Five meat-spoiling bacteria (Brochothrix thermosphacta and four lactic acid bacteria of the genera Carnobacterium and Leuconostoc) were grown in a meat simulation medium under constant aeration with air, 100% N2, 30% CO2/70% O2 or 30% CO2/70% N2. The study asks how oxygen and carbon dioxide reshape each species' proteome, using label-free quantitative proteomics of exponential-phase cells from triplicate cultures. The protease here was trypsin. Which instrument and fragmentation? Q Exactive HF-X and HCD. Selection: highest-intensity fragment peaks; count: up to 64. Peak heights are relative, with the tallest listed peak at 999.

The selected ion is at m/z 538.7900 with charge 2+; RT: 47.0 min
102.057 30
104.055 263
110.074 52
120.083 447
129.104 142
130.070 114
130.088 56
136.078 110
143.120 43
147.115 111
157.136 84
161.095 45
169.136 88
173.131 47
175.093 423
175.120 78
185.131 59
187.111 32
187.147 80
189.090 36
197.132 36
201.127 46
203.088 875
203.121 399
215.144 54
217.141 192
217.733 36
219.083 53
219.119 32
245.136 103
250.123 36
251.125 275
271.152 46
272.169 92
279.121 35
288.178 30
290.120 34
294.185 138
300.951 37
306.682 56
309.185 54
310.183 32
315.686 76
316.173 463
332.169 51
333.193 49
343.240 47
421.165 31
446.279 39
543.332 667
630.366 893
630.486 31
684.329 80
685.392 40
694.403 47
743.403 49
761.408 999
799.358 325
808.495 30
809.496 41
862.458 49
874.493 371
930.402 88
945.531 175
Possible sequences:
1. MAIMSPITGR [0.99]
PTMs: none | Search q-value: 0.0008 | Source protein: MFS transporter (BTBSAS_140047, A0A1D2LPV2) | Observed mass: 1075.565 Da
Fragment annotation:
  104.055 immonium M
  157.136 int(AI-CO)
  175.093 a2
  175.120 y1
  185.131 int(AI)
  187.147 int(IT-CO)
  197.132 int(IT-H2O)
  203.088 b2
  215.144 int(IT)
  217.141 int(IM-CO)
  219.083 int(MS)
  245.136 int(IM)
  272.169 y5(2+)
  288.178 a3
  306.682 y6-H2O(2+)
  315.686 y6(2+)
  316.173 b3
  332.169 int(IMS)
  333.193 y3
  446.279 y4
  543.332 y5
  630.366 y6
  743.403 y7-H2O
  761.408 y7
  874.493 y8
  945.531 y9